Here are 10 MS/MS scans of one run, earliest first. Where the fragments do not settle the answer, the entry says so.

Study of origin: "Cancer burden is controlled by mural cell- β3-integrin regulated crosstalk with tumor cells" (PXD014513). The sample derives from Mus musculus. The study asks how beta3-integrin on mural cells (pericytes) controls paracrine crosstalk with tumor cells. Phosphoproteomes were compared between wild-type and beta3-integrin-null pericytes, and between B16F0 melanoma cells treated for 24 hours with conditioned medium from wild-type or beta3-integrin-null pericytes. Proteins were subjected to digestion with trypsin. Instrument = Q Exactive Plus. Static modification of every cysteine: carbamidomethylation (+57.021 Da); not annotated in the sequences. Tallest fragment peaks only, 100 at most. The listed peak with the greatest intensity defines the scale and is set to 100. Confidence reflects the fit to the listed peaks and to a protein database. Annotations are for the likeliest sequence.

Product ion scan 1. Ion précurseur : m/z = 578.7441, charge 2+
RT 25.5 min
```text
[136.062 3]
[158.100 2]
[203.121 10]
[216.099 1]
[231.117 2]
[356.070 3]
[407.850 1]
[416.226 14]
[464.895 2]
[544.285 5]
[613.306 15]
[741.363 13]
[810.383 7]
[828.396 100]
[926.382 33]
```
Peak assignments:
m/z 416.23: y4
m/z 544.29: y5 +Q
m/z 926.38: y8 +SQS[Phospho]
m/z 231.12: b2 +MV
m/z 613.31: y6-98
m/z 741.36: y7-98
m/z 828.40: y8-98
m/z 203.12: a2
m/z 216.10: int SQ
Assignment: MVSQS[Phospho]QPGSR - 0.99
PTMs: phosphorylation on S5

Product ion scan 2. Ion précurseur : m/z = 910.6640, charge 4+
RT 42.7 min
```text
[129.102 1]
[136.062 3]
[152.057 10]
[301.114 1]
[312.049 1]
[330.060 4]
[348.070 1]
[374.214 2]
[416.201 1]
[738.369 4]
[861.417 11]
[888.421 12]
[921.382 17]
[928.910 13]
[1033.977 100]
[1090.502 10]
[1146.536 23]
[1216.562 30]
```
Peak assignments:
m/z 374.21: y3 +AQR
m/z 416.20: y8(2+)
m/z 888.42: y9 +G
m/z 1090.50: y11 +TT
m/z 928.91: y18(2+)
m/z 1033.98: y20(2+) +PI
m/z 1146.54: y23(2+) +PGA
m/z 1216.56: y25-98(2+)
m/z 738.37: b15-98(2+)
Assignment: DEKPIQAEAQAS[Phospho]PGAPINQSGHQDTTGPGSTDAQR - 0.60 or something unlisted - 0.40

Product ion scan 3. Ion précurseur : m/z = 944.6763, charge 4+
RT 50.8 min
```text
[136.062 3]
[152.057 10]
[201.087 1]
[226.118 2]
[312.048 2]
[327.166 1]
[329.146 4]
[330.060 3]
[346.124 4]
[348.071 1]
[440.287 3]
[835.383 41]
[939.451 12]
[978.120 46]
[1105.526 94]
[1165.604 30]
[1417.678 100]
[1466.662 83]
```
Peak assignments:
m/z 226.12: y3(2+) +FER
m/z 1105.53: y9
m/z 835.38: y14(2+)
m/z 1466.66: y26(2+)
m/z 978.12: y26(3+)
m/z 329.15: b4
m/z 1417.68: y26-98(2+)
m/z 201.09: int AE
m/z 327.17: int PQT
m/z 346.12: int SEE
Assignment: AGAEASEEVPQTSLSSARPGT[Phospho]PSDHQPQEATQFER - 0.15 or AGAEASEEVPQTSLS[Phospho]SARPGTPSDHQPQEATQFER - 0.10 or AGAEASEEVPQTS[Phospho]LSSARPGTPSDHQPQEATQFER - 0.10 or AGAEASEEVPQTSLSS[Phospho]ARPGTPSDHQPQEATQFER - 0.10 or something unlisted - 0.55
Localization is not certain.

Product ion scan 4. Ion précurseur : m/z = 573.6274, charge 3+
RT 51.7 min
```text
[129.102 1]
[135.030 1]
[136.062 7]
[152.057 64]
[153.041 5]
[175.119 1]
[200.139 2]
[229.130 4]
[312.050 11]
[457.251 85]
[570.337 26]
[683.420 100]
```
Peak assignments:
m/z 175.12: y1 +R
m/z 457.25: y4 +PAN
m/z 229.13: y4(2+)
m/z 570.34: y5 +L
m/z 683.42: y6 +L
Assignment: RQNSVNS[Phospho]GILLPANR - 0.60 or RQNS[Phospho]VNSGILLPANR - 0.30
Localization is not certain.

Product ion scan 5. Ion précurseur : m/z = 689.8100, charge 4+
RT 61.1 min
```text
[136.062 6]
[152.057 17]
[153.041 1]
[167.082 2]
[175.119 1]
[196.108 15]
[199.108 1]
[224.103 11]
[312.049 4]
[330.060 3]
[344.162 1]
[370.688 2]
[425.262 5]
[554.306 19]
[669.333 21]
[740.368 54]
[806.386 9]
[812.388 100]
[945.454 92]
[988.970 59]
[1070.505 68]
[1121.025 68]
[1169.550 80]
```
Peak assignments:
m/z 175.12: y1 +R
m/z 425.26: y3 +HL
m/z 554.31: y4 +E
m/z 669.33: y5 +D
m/z 740.37: y6 +A
m/z 370.69: y6(2+)
m/z 945.45: y16(2+)
m/z 988.97: y17(2+) +S
m/z 1070.51: y18(2+) +Y
m/z 1121.03: y19(2+) +T
m/z 1169.55: y20(2+) +P
m/z 812.39: y21(3+) +P
m/z 224.10: b3-98
m/z 199.11: int PT
Assignment: GS[Phospho]PPPTYSPSMRPTYMSVADEHLR - 0.90
PTMs: phosphorylation on S2
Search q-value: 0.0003

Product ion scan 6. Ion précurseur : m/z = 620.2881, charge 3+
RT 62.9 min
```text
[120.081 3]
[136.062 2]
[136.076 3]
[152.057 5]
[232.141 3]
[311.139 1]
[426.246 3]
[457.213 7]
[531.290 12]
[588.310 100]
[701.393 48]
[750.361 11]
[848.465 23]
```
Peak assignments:
m/z 232.14: y2 +GR
m/z 531.29: y5 +GLE
m/z 588.31: y6 +G
m/z 701.39: y7 +L
m/z 848.47: y8 +F
m/z 750.36: b7-98
m/z 457.21: b8-98(2+)
m/z 311.14: int YF
m/z 120.08: immonium F
m/z 136.08: immonium Y
Assignment: NKS[Phospho]HDSVYFLGGLEGR - 0.45 or NKSHDS[Phospho]VYFLGGLEGR - 0.45
Localization is not certain.

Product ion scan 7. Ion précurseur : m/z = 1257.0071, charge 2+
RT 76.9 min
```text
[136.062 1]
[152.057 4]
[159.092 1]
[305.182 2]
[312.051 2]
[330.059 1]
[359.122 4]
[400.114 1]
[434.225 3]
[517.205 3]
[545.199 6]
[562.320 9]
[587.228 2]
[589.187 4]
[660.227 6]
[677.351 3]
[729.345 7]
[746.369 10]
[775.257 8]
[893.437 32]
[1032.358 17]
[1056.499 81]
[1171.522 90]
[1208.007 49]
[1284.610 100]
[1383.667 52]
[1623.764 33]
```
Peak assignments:
m/z 305.18: y3 +SAK
m/z 434.23: y4 +E
m/z 562.32: y5 +K
m/z 677.35: y6 +D
m/z 359.12: b4
m/z 545.20: b5 +W
m/z 660.23: b6 +D
m/z 775.26: b7 +D
m/z 1032.36: b9 +QE
m/z 746.37: y7-98
m/z 893.44: y8-98
m/z 1056.50: y9-98
m/z 1171.52: y10-98
m/z 1284.61: y11-98
m/z 1383.67: y12-98
m/z 517.21: a5
m/z 1208.01: precursor-98(2+)
m/z 159.09: immonium W
Assignment: ADGDWDDQEVLDYFS[Phospho]DKESAK - 0.99
PTMs: phosphorylation on S15

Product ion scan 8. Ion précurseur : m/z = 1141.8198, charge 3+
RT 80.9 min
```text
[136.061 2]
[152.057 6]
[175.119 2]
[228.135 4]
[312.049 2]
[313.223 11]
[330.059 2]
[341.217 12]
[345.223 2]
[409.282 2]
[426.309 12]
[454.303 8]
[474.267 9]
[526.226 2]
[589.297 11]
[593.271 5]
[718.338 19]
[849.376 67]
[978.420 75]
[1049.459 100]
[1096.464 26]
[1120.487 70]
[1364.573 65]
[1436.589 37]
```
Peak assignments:
m/z 175.12: y1 +R
m/z 345.22: y3 +AV
m/z 474.27: y4 +E
m/z 589.30: y5 +D
m/z 718.34: y6 +E
m/z 849.38: y7 +M
m/z 978.42: y8 +E
m/z 1049.46: y9 +A
m/z 1120.49: y10 +A
m/z 1364.57: y12 +DE
m/z 228.14: b3 +LGG
m/z 341.22: b4 +L
m/z 454.30: b5 +L
m/z 1436.59: y28-98(2+)
m/z 313.22: a4
m/z 426.31: a5
m/z 526.23: int PAGGEN
Assignment: LGGLLPAGGENGPEATDVS[Phospho]DEDEAAEMEDEAVR - 0.75 or LGGLLPAGGENGPEAT[Phospho]DVSDEDEAAEMEDEAVR - 0.15
Localization is not certain.

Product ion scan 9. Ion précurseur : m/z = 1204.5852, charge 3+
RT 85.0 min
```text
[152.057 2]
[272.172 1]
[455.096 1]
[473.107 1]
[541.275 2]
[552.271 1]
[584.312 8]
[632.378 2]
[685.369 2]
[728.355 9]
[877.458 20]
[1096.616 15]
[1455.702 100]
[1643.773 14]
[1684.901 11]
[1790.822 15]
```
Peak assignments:
m/z 272.17: y2 +PR
m/z 584.31: y5 +PSQ
m/z 685.37: y6 +T
m/z 1455.70: y13
m/z 728.36: y13(2+)
m/z 1643.77: y15 +ST
m/z 1790.82: y16 +F
m/z 877.46: b9-98
m/z 541.28: int PQPAF
Assignment: S[Phospho]PGLPQPAFPPGQTAPVVFSTPQATQMNTPSQPR - 0.55 or something unlisted - 0.45

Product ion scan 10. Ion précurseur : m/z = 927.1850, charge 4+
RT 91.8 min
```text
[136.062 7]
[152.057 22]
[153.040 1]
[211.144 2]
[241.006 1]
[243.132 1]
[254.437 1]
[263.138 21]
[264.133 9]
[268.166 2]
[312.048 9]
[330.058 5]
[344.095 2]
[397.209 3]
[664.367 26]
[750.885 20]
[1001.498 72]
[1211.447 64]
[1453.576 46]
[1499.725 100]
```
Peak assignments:
m/z 397.21: y3 +YSK
m/z 664.37: y6 +PGL
m/z 1001.50: y9 +YSS
m/z 1211.45: b10
m/z 1453.58: b12 +LE
m/z 211.14: int PL
m/z 243.13: int LE
m/z 268.17: int GPL
Assignment: KLDDQS[Phospho]EDEALELEGPLIMPGSGSIYSSPGLYSK - 0.60 or something unlisted - 0.40